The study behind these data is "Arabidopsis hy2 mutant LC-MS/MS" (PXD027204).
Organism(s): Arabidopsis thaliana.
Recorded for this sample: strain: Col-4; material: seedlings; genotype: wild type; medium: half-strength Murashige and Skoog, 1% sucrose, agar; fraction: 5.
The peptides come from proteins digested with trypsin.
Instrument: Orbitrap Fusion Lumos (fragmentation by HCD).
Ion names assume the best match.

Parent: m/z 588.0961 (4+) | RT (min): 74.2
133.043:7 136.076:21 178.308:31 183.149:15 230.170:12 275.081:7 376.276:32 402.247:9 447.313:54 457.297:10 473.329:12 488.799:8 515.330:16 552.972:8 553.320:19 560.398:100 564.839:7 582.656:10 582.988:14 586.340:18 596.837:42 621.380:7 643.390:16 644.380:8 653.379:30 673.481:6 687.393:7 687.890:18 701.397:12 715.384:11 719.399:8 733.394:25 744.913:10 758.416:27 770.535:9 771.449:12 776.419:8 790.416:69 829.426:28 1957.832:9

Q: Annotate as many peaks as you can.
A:
376.276 → y1 +K[TMT6plex]
447.313 → y2 +A
560.398 → y3 +I
673.481 → y4 +I
770.535 → y5 +P
687.393 → y10++
488.799 → b4++
553.320 → b5++ +E
596.837 → b6++ +S
653.379 → b7++ +I
733.394 → b8++ +C[Carbamidomethyl]
790.416 → b9++ +N
644.380 → b7-H2O++
275.081 → internal C[Carbamidomethyl]N
133.043 → imm. C(cam)
230.170 → cleaved tag

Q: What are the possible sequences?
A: [TMT6plex]-M[Oxidation]K[TMT6plex]ELESIC[Carbamidomethyl]NPIIAK[TMT6plex]
Certainty: secure, 99%
Not ruled out: n/a

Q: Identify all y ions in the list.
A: y1, y2, y3, y4, y5 and y10.